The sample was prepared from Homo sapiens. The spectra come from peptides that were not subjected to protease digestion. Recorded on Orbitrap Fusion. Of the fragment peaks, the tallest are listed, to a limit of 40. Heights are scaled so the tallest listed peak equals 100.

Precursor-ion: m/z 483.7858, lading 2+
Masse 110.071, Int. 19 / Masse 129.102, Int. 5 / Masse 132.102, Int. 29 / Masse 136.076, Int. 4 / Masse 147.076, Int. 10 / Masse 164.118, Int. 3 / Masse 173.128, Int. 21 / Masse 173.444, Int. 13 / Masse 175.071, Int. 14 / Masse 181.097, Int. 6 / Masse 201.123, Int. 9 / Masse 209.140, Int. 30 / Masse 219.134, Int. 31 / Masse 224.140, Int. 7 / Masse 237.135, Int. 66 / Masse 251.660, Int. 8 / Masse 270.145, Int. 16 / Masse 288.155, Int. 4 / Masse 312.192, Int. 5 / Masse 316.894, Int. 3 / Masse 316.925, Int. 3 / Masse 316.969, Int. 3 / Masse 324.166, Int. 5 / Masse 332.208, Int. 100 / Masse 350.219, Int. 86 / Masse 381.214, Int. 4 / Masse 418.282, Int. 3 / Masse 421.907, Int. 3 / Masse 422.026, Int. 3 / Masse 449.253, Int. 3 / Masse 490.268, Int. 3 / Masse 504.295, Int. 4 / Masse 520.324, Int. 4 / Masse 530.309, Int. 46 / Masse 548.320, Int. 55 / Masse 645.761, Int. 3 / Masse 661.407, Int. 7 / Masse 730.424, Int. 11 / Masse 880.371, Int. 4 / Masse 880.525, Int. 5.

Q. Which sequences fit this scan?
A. HVIPTISSI [0.99]

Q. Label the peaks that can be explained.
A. 332.208 is b3-H2O; 350.219 is b3; 237.135 is b2; 548.320 is b5; 530.309 is b5-H2O; 219.134 is y2; 209.140 is a2; 132.102 is y1; 110.071 is imm H; 175.071 is int(SS); 147.076 is int(SS-CO); 201.123 is y2-H2O; 661.407 is b6; 224.140 is b4²⁺; 312.192 is int(IPT); 520.324 is a5; 288.155 is y3-H2O

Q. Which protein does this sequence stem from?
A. Sodium/hydrogen exchanger 1 (SLC9A1, P19634), residues 120 to 128.

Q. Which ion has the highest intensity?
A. Ion: b3-H2O. m/z: 332.208. Corresponds to the first 3 residues (HVI), charge 1+ after loss of water.

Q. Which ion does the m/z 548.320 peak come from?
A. The peak at m/z 548.320 is assigned to b5, which represents the first 5 residues (HVIPT), charge 1+.

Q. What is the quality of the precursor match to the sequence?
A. Expected m/z 483.7846; deviation +2.5 ppm.